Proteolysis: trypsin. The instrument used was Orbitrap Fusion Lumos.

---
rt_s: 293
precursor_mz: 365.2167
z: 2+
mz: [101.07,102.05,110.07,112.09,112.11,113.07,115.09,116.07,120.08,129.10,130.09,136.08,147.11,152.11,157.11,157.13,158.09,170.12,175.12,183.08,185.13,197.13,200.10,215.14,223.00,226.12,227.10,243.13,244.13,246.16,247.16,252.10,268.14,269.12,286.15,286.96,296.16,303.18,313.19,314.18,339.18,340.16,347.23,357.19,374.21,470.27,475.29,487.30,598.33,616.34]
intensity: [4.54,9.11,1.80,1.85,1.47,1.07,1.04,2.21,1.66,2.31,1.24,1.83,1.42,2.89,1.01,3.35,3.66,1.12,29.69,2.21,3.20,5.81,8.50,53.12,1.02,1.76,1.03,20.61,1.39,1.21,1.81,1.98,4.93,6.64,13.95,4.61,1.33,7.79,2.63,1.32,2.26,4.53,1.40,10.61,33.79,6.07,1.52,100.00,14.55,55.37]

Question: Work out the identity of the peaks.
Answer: 175.12 [y1 +R], 246.16 [y2 +A], 303.18 [y3 +G], 374.21 [y4 +A], 487.30 [y5 +L], 616.34 [y6 +E], 243.13 [b2 +LE], 157.11 [y1-H2O], 158.09 [y1-NH3], 286.15 [y3-NH3], 357.19 [y4-NH3], 470.27 [y5-NH3], 598.33 [y6-H2O], 215.14 [a2], 157.13 [int LA-CO], 185.13 [int LA], 200.10 [int AGA], 313.19 [int LAGA], 102.05 [immonium E], 112.09 [immonium R-NH3]

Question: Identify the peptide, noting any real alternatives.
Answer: LELAGAR, probability 99%

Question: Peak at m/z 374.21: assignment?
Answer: The identity of the m/z 374.21 peak is y4: the last 4 residues (AGAR), charge 1+.

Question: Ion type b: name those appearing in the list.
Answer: b2.

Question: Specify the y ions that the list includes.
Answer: y1, y2, y3, y4, y5 and y6.

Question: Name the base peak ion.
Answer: m/z 487.30 = y5; the last 5 residues (LAGAR), charge 1+.